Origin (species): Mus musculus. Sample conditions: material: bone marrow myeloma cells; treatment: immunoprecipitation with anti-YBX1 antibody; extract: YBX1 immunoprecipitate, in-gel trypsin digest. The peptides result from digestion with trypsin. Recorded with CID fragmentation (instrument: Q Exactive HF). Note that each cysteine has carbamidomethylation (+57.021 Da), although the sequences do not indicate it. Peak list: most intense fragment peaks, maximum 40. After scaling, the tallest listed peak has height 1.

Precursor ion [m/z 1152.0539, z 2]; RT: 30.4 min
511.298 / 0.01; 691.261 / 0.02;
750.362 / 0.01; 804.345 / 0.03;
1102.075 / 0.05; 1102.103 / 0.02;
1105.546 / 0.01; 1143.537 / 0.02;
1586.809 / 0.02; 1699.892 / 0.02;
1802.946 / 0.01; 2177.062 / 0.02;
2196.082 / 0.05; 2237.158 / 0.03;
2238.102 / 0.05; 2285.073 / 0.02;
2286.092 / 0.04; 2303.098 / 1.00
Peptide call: VEDM(ox)AELTCLNEASVLHNLK as its M+1 isotope
Conf.: 0.35
Competing matches: VEDM(ox)AELTCLN(deam)EASVLHNLK (0.15); other (0.50)
Deamidation and a 13C precursor both add about 1 Da.
Observed mass: 2302.093 Da (M+1 peak)
Peak assignments for the first candidate:
- b7, 804.345
- b6, 691.261
- y4, 511.298